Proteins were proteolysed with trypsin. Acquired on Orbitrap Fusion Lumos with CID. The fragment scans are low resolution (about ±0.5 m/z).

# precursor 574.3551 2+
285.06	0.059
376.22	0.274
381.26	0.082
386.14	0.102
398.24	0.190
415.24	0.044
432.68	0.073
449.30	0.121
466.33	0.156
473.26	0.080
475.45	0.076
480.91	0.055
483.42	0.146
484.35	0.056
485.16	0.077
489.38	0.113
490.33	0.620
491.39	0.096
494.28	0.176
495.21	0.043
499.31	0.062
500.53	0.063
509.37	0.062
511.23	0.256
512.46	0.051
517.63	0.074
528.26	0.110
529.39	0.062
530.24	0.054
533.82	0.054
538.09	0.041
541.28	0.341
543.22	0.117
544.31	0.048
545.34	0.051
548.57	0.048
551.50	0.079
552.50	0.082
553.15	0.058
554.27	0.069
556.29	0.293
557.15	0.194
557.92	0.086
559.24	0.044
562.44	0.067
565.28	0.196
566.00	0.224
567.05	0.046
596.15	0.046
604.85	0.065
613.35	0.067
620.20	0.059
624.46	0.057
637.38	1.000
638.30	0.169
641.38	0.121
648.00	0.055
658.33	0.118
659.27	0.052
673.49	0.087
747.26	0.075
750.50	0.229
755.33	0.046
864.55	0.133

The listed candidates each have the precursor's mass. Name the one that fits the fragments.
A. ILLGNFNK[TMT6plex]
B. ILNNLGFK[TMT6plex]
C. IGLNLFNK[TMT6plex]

C; IGLNLFNK[TMT6plex]. Tally of matched b and y ions: 6 for A, 2 for B and 11 for C.

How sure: 0.99
Ion assignments:
y1: 376.22
y2: 490.33
y3: 637.38
y4: 750.50
y5: 864.55
y6²⁺: 489.38
b4: 398.24
b5: 511.23
b6: 658.33
y2-NH3: 473.26
b4-NH3: 381.26
b5-NH3: 494.28
b6-NH3: 641.38
b7-NH3: 755.33
precursor-H2O²⁺: 565.28
y2 isotope: 491.39
b5-NH3 isotope: 495.21
y3 isotope: 638.30
b6 isotope: 659.27